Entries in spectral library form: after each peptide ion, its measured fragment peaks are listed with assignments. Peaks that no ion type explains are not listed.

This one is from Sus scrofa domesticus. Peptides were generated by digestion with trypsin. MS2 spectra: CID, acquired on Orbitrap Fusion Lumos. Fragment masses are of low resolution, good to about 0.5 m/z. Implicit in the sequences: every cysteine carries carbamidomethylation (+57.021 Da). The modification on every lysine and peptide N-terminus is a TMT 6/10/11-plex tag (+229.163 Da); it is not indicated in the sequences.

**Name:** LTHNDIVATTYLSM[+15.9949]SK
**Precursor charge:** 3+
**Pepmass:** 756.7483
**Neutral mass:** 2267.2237
376.19  41 "y1+"
463.29  38 "y2+"
547.07  18 "b8++"
610.17  29 "y3+"
639.27  40 "b10-H2O++"
697.13  68 "y4+"
720.90  82 "b11-H2O++ or y11-H2O++"
786.66  57 "b12++"
810.51  36 "y5+ or b5+"
820.91  18 "b13-H2O++"
829.72  18 "b13++"
903.53  44 "b14++"
946.97  100 "b15++"
973.35  17 "y6+"
1056.42  30 "y7-H2O+"
1057.38  20 "y7-H2O+ M+1"
END
Match confidence: 99%

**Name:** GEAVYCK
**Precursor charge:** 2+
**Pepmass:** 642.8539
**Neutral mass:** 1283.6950
376.28  41 "y1+"
388.15  21 "a2+"
416.07  50 "b2+"
487.15  45 "b3+"
536.23  39 "y2+"
586.23  75 "b4+"
633.81  91 "prec-H2O++"
699.35  100 "y3+"
749.22  42 "b5+"
798.54  47 "y4+"
869.38  69 "y5+"
909.35  25 "b6+"
998.52  22 "y6+"
END
Match confidence: 99%

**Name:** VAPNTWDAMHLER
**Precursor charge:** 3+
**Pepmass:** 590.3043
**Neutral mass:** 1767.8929
277.75  25 "y4++"
378.72  33 "y6++"
400.21  43 "b2+"
417.33  50 "y3+"
436.11  27 "y7++"
529.20  41 "y8++"
554.32  81 "y4+"
611.21  44 "b4+"
685.41  97 "y5+ or y11++"
712.42  95 "b5+"
756.21  54 "y6+"
797.96  55 "b12++"
871.34  100 "y7+"
END
Match confidence: 99%

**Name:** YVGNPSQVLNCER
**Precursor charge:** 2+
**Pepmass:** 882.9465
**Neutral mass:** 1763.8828
393.19  31 "b1+"
492.25  37 "b2+"
663.26  64 "b4+"
847.38  18 "b6+"
874.17  24 "prec-H2O++"
1005.56  70 "y8+"
1074.64  30 "b8+"
1102.52  100 "y9+"
1187.59  25 "b9+"
1216.52  27 "y10+"
1273.53  69 "y11+"
1372.68  53 "y12+"
1590.65  17 "b12+"
END
Match confidence: 99%